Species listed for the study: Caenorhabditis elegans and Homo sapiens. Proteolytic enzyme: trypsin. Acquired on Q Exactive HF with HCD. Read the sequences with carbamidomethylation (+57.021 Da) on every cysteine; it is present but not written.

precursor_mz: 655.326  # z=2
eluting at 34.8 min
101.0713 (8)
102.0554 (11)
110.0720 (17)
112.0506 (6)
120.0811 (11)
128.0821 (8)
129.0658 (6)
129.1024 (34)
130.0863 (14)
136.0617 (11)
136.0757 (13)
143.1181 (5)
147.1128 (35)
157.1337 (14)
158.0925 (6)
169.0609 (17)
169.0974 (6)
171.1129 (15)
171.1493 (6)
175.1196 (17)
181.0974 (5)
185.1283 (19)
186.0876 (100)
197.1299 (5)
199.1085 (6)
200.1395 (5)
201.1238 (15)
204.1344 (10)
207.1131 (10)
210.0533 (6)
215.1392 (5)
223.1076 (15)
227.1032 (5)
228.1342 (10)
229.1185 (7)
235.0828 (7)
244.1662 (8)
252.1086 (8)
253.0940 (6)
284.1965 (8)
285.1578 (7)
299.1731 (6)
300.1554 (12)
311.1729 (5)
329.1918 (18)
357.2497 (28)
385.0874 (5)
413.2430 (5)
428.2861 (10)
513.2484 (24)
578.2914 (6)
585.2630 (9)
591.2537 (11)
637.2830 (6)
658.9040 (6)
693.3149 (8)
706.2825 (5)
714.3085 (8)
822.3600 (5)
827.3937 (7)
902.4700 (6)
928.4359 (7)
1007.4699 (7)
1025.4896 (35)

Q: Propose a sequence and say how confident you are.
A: GQVPTLEHDEGK
Probability: 99%
Other candidates: -

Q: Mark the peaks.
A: b2 = 186.0876, y9 = 1025.4896, y1 = 147.1128, y1-18 = 129.1024, y9(2+) = 513.2484, imm(H) = 110.0720, b2-17 = 169.0609, y1-17 = 130.0863, imm(E) = 102.0554, y2 = 204.1344, y5 = 585.2630, imm(Q) = 101.0713, y6 = 714.3085, y8 = 928.4359, b3 = 285.1578, y7 = 827.3937, internal PTLEH = 578.2914, a2 = 158.0925

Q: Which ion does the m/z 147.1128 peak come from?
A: m/z 147.1128, ion y1, the last residue (K), charge 1+.

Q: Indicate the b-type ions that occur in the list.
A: b2 and b3.

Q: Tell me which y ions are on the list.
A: y1, y2, y5, y6, y7, y8 and y9.